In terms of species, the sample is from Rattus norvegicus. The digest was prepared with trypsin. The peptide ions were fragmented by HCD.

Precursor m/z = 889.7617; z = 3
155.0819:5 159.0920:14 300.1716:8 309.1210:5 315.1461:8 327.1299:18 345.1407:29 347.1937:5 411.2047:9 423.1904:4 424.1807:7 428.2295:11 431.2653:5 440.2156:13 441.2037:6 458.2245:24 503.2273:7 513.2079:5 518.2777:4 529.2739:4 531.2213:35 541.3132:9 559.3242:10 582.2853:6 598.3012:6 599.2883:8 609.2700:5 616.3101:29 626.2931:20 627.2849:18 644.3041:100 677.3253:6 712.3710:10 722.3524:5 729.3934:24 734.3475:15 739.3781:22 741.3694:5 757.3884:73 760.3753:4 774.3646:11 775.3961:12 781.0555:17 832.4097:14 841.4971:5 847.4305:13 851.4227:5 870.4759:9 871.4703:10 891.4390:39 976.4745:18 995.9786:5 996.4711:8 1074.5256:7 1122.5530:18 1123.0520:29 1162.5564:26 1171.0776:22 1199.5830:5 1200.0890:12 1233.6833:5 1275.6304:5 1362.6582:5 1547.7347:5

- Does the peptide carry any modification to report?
  No, none.

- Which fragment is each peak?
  [(518.2777, "y4"), (734.3475, "y6 +SE"), (847.4305, "y7 +I"), (976.4745, "y8 +E"), (1162.5564, "y9 +W"), (1275.6304, "y10 +L"), (1362.6582, "y11 +S"), (1547.7347, "y13 +GQ"), (774.3646, "y13^2"), (995.9786, "y17^2"), (1122.5530, "y20^2 +PGV"), (1171.0776, "y21^2 +P"), (1199.5830, "y22^2 +G"), (832.4097, "y23^3 +P"), (851.4227, "y24^3 +G"), (327.1299, "b4"), (424.1807, "b5 +P"), (677.3253, "b8 +PGV"), (309.1210, "b4-H2O"), (503.2273, "b6-H2O"), (760.3753, "b9-H2O"), (345.1407, "int(TEN)"), (159.0920, "imm. W"), (1123.0520, "y20^2+i"), (1200.0890, "y22^2+i")]

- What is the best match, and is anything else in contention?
  DGPGPPGVTENVGQSLWEISESHFK - very high